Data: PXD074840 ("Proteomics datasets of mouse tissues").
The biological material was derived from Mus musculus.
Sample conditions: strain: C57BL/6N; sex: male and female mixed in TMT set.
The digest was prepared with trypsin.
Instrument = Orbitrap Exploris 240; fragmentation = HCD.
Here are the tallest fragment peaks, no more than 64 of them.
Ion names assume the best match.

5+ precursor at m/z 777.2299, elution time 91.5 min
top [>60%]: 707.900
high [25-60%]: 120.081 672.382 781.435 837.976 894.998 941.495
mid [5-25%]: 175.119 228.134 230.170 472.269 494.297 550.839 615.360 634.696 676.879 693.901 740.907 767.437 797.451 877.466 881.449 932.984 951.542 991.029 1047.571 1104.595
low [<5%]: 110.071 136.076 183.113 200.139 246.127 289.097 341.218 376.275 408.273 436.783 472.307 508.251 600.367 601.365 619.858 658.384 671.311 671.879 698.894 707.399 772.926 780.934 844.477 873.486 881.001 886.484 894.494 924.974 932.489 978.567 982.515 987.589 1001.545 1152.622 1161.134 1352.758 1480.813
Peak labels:
m/z 175.12: y1 +R
m/z 508.25: y4 +FAD
m/z 671.31: y5 +Y
m/z 881.45: y7 +PL
m/z 619.86: y8 2+ +K[+229.1629]
m/z 1352.76: y9 +N
m/z 676.88: y9 2+
m/z 1480.81: y10 +Q
m/z 740.91: y10 2+
m/z 797.45: y11 2+ +I
m/z 877.47: y12 2+ +C[+57.0215]
m/z 941.50: y13 2+ +Q
m/z 991.03: y14 2+ +V
m/z 1047.57: y15 2+ +L
m/z 1104.60: y16 2+ +N
m/z 1161.13: y17 2+ +L
m/z 408.27: b3 2+ +[+229.1629]-EVK[+229.1629]
m/z 436.78: b4 2+ +G
m/z 987.59: b5 +D
m/z 494.30: b5 2+
m/z 550.84: b6 2+ +L
m/z 615.36: b7 2+ +E
m/z 672.38: b8 2+ +N
m/z 707.90: b9 2+ +A
m/z 781.44: b10 2+ +F
m/z 837.98: b11 2+ +L
m/z 895.00: b12 2+ +N
m/z 951.54: b13 2+ +L
m/z 932.49: y13-H2O 2+
m/z 932.98: y13-NH3 2+
m/z 982.52: y14-NH3 2+
m/z 1152.62: y17-NH3 2+
m/z 698.89: b9-H2O 2+
m/z 772.93: b10-NH3 2+
m/z 886.48: b12-NH3 2+
m/z 200.14: internal LN-CO
m/z 228.13: internal LN
m/z 289.10: internal QC[+57.0215]
m/z 341.22: internal LNL
m/z 472.31: internal NK[+229.1629]
m/z 600.37: internal QNK[+229.1629]
m/z 120.08: imm F
m/z 136.08: imm Y
m/z 230.17: tag ion
Sequence: [+229.1629]-EVK[+229.1629]GDLENAFLNLVQC[+57.0215]IQNK[+229.1629]PLYFADR
ID confidence: firm, 99%
Not ruled out: none in contention
Modifications: a TMT 6/10/11-plex tag on the N-terminus, a TMT 6/10/11-plex tag on K3, carbamidomethylation on C16 and a TMT 6/10/11-plex tag on K20
Molecular formula: C167[13C]12H284N41[15N]3O49S
Monoisotopic mass: 3881.1118 Da
Backbone bonds with an ion: 21 of 26
Stretches of unproven order: E1-K3, P21-L22, F24-D26